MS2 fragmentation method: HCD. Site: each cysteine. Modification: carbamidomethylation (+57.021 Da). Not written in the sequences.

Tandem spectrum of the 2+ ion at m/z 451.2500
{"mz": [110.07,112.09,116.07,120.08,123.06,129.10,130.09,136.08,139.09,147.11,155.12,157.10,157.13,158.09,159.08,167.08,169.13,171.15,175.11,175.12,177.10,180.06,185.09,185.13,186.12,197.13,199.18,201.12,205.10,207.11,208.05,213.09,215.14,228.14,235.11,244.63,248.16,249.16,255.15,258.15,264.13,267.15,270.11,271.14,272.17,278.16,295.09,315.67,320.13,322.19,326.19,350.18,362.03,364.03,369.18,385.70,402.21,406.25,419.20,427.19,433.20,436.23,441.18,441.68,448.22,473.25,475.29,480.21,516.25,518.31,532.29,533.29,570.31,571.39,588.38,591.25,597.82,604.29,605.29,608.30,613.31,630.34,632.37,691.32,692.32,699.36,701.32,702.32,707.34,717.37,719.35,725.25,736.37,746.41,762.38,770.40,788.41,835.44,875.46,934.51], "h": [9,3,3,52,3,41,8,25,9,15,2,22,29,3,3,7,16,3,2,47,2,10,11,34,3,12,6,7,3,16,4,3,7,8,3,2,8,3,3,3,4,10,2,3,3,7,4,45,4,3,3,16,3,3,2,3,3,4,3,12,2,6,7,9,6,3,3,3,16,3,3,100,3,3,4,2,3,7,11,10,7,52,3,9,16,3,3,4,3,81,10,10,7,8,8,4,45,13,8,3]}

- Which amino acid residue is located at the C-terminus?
  Arginine (R)

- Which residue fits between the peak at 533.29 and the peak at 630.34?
  Observed difference: 97.05. Matching residue: proline (P). Residue mass: 97.05.

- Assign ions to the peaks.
  175.12 is y1 +R, 322.19 is y2 +F, 436.23 is y3 +N, 533.29 is y4 +P, 267.15 is y4²⁺, 630.34 is y5 +P, 315.67 is y5²⁺, 717.37 is y6 +S, 788.41 is y7 +A, 185.13 is b2 +IA, 158.09 is y1-NH3, 419.20 is y3-NH3, 613.31 is y5-NH3, 699.36 is y6-H2O, 350.18 is y6-H2O²⁺, 770.40 is y7-H2O, 385.70 is y7-H2O²⁺, 157.13 is a2, 157.10 is SP-CO internal, 159.08 is AS internal, 167.08 is SP-H2O internal, 185.09 is SP internal, 112.09 is imm. R-NH3, 120.08 is imm. F

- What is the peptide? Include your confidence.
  {"IASPPNFR": "99%"}

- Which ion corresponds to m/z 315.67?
  The peak at m/z 315.67 is the ion y5²⁺, which here means the last 5 residues (PPNFR), charge 2+.

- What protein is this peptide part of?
  C-Jun-amino-terminal kinase-interacting protein 1 (MAPK8IP1, Q9UQF2), residues 27 to 34.